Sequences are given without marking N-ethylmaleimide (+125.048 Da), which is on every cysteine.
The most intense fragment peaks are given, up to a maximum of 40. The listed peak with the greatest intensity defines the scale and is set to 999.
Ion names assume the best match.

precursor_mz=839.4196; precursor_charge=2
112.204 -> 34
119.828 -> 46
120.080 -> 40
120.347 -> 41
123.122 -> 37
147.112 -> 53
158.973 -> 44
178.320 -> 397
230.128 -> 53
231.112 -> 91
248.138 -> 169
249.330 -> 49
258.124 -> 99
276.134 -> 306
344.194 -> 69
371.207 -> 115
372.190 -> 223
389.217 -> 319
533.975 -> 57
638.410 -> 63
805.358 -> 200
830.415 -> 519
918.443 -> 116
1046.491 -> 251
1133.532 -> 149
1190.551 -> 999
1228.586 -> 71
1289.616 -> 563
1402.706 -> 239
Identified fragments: 147.112 y1 +K, 805.358 y6, 918.443 y7 +I, 1046.491 y9 +GA, 1133.532 y10 +S, 1190.551 y11 +G, 1289.616 y12 +V, 1402.706 y13 +L, 276.134 b2 +QF, 389.217 b3 +L, 258.124 b2-H2O, 371.207 b3-H2O, 372.190 b3-NH3, 248.138 a2, 830.415 precursor-H2O^2, 120.080 immonium F
Peptide matches:
1. QFLVGSGAIGCEMLK (0.99)
Modifications: only the fixed ones | Calculated monoisotopic mass: 1676.8266 Da | Mass error: -1.2 ppm | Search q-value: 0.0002 | Precursor neutral mass: 1676.825 Da | Residues the ladder does not order: Q1-F2, G7-A8, G10-L14

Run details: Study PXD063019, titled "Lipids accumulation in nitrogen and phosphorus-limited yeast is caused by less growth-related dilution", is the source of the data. The study's record names Yarrowia lipolytica and Rhodotorula toruloides. Experimental condition: strain: IFO0880; material: cells; method: label-free data-dependent acquisition, Orbitrap Fusion Lumos. Digestion was done with trypsin. The technique used to fragment the peptides was HCD.